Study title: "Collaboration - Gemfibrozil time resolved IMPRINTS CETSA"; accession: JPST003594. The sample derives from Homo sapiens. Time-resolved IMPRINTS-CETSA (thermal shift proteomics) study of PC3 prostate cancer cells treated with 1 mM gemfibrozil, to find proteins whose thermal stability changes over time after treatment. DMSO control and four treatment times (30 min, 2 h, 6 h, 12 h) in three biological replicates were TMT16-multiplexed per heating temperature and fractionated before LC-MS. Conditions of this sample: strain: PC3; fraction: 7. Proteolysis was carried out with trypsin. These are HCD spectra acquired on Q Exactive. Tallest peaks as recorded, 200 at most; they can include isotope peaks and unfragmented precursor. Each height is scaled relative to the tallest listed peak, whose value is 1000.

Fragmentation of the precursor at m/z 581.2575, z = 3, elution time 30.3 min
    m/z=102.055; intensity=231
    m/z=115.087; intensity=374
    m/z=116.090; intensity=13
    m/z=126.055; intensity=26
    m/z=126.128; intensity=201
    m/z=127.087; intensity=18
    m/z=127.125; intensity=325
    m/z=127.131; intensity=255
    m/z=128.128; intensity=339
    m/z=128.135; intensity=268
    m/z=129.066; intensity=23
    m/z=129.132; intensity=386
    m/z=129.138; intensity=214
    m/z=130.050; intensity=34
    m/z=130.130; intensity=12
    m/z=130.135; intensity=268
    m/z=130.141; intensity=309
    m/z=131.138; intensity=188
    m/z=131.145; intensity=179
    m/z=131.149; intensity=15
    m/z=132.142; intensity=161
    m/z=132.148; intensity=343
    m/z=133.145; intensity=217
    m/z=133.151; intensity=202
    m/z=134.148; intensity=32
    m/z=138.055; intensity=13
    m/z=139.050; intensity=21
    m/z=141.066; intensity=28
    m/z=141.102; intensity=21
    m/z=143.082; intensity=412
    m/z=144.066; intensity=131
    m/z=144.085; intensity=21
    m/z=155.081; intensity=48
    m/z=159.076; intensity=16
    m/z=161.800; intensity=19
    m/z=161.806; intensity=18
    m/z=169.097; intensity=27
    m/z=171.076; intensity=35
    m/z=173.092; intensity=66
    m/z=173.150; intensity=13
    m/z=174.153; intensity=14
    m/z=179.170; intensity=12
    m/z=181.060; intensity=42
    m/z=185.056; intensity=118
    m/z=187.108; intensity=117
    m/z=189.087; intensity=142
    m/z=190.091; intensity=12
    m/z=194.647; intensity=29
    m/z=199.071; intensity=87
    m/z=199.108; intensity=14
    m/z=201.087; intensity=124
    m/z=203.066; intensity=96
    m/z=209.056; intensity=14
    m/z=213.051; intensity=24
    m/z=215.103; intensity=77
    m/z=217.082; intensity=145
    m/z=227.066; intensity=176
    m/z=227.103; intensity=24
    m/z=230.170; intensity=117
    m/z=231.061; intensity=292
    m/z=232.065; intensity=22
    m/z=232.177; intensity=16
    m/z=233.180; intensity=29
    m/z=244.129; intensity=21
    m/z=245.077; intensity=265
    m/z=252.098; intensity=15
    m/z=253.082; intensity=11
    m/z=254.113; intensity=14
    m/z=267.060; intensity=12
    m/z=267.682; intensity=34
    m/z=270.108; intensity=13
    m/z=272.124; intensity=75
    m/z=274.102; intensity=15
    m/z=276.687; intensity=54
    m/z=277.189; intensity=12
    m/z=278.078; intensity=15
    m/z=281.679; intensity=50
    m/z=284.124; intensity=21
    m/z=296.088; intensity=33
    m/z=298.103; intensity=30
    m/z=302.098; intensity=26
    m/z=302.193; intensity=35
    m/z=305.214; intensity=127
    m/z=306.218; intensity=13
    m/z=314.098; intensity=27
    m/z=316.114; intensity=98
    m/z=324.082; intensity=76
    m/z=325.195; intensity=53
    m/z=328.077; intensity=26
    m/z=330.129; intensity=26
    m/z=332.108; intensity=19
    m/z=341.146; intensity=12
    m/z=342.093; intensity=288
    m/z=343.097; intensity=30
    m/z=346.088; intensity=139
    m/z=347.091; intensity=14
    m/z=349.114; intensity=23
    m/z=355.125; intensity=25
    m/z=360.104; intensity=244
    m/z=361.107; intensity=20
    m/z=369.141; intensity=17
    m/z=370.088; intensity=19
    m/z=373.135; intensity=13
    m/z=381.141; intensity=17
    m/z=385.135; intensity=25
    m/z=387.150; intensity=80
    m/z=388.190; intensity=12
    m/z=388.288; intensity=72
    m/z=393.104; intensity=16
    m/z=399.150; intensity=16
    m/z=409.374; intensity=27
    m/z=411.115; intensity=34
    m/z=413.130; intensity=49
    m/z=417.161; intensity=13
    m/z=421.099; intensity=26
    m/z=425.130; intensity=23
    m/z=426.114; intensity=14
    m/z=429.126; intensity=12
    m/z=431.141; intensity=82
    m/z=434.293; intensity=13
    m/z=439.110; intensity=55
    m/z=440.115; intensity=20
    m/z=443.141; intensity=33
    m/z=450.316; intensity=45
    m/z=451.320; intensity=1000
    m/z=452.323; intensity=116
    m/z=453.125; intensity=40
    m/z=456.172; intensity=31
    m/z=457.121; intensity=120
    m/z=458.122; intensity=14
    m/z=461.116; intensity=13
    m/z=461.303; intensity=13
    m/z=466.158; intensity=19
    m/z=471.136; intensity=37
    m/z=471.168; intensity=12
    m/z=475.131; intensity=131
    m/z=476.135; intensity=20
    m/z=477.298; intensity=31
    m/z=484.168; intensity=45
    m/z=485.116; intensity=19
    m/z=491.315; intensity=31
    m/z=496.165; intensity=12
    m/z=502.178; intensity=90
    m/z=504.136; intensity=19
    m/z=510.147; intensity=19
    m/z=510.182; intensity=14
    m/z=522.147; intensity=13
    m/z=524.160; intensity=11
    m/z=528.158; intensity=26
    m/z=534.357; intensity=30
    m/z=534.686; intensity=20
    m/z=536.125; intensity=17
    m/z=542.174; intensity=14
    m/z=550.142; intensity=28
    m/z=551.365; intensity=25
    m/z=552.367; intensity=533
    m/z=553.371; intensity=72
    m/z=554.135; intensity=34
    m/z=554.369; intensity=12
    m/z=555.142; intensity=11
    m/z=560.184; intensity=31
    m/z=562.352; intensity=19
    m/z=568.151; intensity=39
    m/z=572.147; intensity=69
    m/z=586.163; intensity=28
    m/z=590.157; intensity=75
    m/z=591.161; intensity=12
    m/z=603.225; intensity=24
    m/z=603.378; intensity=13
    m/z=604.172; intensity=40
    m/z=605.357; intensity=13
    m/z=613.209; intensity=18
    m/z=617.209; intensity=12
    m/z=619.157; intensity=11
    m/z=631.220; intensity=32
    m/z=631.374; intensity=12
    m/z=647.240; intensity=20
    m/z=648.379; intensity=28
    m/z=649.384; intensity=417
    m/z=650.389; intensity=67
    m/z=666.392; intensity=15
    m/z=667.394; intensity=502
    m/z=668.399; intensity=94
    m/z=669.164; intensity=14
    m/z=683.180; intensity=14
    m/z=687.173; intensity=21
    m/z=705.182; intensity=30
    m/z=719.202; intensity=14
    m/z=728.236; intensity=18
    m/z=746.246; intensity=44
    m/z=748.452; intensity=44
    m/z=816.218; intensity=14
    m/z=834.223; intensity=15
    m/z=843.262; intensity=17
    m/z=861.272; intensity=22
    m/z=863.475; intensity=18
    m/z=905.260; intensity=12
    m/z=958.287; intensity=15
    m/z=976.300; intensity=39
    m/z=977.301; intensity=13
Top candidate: AAEDDEDDDVDTK[TMTpro]
Chance of being right: 0.99
Next best: -
PTMs: a TMTpro tag on K13
Monoisotopic mass: 1740.7498 Da
Protein match: Prothymosin alpha (PTMA, P06454)
Residues: 91-103
Organism: Homo sapiens
Measured neutral mass: 1740.751 Da
Residues the ladder does not order: none
Peak identities:
| m/z | ion |
|---|---|
| 102.055 | immonium E |
| 115.087 | a2 |
| 116.090 | a2 M+1 |
| 126.128 | reporter ion |
| 127.125 | reporter ion |
| 127.131 | reporter ion |
| 128.128 | reporter ion |
| 128.135 | reporter ion |
| 129.132 | reporter ion |
| 129.138 | reporter ion |
| 130.130 | reporter ion |
| 130.135 | reporter ion |
| 130.141 | reporter ion |
| 131.138 | reporter ion |
| 131.145 | reporter ion |
| 131.149 | reporter ion |
| 132.142 | reporter ion |
| 132.148 | reporter ion |
| 133.145 | reporter ion |
| 133.151 | reporter ion |
| 134.148 | reporter ion |
| 143.082 | b2 |
| 144.085 | b2 M+1 |
| 173.092 | internal AE-CO |
| 187.108 | internal DV-CO |
| 189.087 | internal DT-CO |
| 190.091 | internal DT-CO M+1 |
| 199.071 | internal DT-H2O |
| 201.087 | internal AE |
| 203.066 | internal DD-CO |
| 215.103 | internal DV |
| 217.082 | internal DT |
| 227.066 | internal ED-H2O |
| 231.061 | internal DD |
| 232.065 | internal DD M+1 |
| 244.129 | a3 |
| 245.077 | internal ED |
| 254.113 | b3-H2O |
| 267.682 | y2-H2O²⁺ |
| 272.124 | b3 |
| 276.687 | y2²⁺ |
| 277.189 | y2²⁺ M+1 |
| 298.103 | internal AED-H2O |
| 305.214 | tag ion |
| 306.218 | tag ion M+1 |
| 316.114 | internal AED |
| 325.195 | y3-H2O²⁺ |
| 330.129 | internal DDV |
| 342.093 | internal EDD-H2O |
| 343.097 | internal EDD-H2O M+1 |
| 346.088 | internal DDD |
| 347.091 | internal DDD M+1 |
| 360.104 | internal EDD |
| 361.107 | internal EDD M+1 |
| 369.141 | b4-H2O |
| 387.150 | b4 |
| 431.141 | internal AEDD |
| 434.293 | y1-NH3 |
| 451.320 | y1 |
| 452.323 | y1 M+1 |
| 475.131 | internal DDED |
| 476.135 | internal DDED M+1 |
| 484.168 | b5-H2O |
| 502.178 | b5 |
| 534.357 | y2-H2O |
| 552.367 | y2 |
| 553.371 | y2 M+1 |
| 554.369 | y2 M+2 |
| 603.225 | a6 |
| 613.209 | b6-H2O |
| 631.220 | b6 |
| 649.384 | y3-H2O |
| 650.389 | y3-H2O M+1 |
| 667.394 | y3 |
| 668.399 | y3 M+1 |
| 728.236 | b7-H2O |
| 746.246 | b7 |
| 748.452 | y4-H2O |
| 843.262 | b8-H2O |
| 861.272 | b8 |
| 863.475 | y5-H2O |
| 958.287 | b9-H2O |
| 976.300 | b9 |
| 977.301 | b9 M+1 |